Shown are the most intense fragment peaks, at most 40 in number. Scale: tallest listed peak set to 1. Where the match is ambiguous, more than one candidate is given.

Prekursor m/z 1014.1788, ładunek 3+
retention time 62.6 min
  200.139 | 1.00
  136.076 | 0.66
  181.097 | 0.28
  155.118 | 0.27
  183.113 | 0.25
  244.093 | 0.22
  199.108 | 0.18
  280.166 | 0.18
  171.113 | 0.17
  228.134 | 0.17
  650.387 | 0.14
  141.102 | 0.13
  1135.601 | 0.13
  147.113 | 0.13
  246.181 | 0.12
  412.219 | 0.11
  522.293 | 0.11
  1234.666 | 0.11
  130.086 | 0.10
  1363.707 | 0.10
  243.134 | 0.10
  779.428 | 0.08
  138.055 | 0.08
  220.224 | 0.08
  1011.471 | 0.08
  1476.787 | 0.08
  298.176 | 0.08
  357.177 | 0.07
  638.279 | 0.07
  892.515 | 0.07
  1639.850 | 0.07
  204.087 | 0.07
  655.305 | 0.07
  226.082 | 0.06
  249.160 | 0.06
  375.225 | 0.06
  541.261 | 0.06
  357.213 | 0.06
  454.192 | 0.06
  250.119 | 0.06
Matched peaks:
147.11 → y1 +K
246.18 → y2 +V
375.23 → y3 +E
522.29 → y4 +F
650.39 → y5 +K
779.43 → y6 +E
892.52 → y7 +L
1135.60 → y9 +NE
1234.67 → y10 +V
1363.71 → y11 +E
1476.79 → y12 +L
1639.85 → y13 +Y
228.13 → b2 +NI
130.09 → y1-NH3
357.21 → y3-H2O
200.14 → a2
171.11 → internal PT-CO
181.10 → internal PT-H2O
199.11 → internal PT
226.08 → internal NE-H2O
243.13 → internal LE
244.09 → internal NE
280.17 → internal PTV-H2O
298.18 → internal PTV
357.18 → internal ENL
412.22 → internal PTVN
541.26 → internal PTVNE
655.31 → internal PTVNEN
136.08 → imm. Y
Putative peptide: NIPTVNENLENYYLEVNELEKFEVK
Chance of being right: 0.99
Formula: C137H210N32O46
Mass error: +2.3 ppm
Share of listed intensity explained: 80%
Cleavages seen: 13 of 24
Residues whose order the peaks leave open: N1-I2, P3-Y12, N17-E18

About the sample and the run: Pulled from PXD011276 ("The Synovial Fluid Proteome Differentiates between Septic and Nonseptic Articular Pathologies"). The sample originates from Equus caballus. The digest was prepared with trypsin. For these measurements the instrument was Q Exactive.